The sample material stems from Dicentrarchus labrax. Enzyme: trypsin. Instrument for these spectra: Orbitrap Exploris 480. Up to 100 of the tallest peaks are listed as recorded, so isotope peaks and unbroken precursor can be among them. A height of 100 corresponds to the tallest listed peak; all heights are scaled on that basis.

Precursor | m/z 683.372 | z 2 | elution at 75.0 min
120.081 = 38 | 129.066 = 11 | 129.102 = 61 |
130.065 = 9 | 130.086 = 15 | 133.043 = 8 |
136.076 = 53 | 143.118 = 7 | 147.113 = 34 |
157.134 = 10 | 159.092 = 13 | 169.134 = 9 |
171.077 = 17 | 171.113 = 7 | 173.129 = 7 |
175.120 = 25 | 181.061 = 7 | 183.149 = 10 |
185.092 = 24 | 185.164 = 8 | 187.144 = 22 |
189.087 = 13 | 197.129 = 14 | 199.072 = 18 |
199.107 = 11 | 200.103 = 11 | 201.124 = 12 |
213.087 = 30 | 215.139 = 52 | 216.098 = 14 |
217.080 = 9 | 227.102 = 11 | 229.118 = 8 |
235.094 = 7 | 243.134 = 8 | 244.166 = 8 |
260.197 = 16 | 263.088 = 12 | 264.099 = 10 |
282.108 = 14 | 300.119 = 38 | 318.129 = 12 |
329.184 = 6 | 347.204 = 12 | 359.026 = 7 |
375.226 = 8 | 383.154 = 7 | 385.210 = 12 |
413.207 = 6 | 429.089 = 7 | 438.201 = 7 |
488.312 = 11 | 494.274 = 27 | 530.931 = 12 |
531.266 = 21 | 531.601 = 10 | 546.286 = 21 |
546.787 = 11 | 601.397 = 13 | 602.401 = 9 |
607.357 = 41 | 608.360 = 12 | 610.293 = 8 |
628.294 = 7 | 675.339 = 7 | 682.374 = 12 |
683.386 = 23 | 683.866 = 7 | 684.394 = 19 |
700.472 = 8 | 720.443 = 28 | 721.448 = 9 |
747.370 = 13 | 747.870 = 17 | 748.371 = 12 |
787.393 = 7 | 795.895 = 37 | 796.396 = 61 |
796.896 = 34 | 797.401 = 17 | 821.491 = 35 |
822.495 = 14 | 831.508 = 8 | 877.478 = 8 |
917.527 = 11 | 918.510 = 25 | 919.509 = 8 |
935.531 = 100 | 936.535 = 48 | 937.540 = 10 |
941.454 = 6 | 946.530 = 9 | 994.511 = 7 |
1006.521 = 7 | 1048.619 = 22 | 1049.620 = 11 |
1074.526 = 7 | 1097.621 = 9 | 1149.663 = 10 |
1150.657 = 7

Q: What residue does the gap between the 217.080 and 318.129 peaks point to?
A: Observed 101.049, residue mass 101.048, matched to threonine (T).

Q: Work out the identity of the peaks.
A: y1 +R = 175.120, y3 +TA = 347.204, y4 +F = 494.274, y5 +L = 607.357, y6 +L = 720.443, y7 +T = 821.491, y8 +N = 935.531, y9 +I = 1048.619, y10 +T = 1149.663, b2 +ES = 217.080, b3 +T = 318.129, y8-H2O = 917.527, y8-NH3 = 918.510, b2-H2O = 199.072, b3-H2O = 300.119, b4-H2O = 413.207, b6-H2O = 628.294, a2 = 189.087, int TIN = 329.184, Imm-F = 120.081, y5 13C = 608.360, y6 13C = 721.448, y7 13C = 822.495, y8-NH3 13C = 919.509, y8 13C = 936.535, y8 13C2 = 937.540, y9 13C = 1049.620, y10 13C = 1150.657

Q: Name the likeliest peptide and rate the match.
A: ESTINTLLFTAR
How sure: 99%
Also possible: none

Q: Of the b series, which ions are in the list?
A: b2 and b3.

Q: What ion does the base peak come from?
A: The ion y8 accounts for m/z 935.531: the last 8 residues (NTLLFTAR), charge 1+.

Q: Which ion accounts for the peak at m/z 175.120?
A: The annotation at m/z 175.120 is y1, which stands for the last residue (R), charge 1+.

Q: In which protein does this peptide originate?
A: Antithrombin-III (serpinc1, A0A8P4GC31), residues 435 to 446.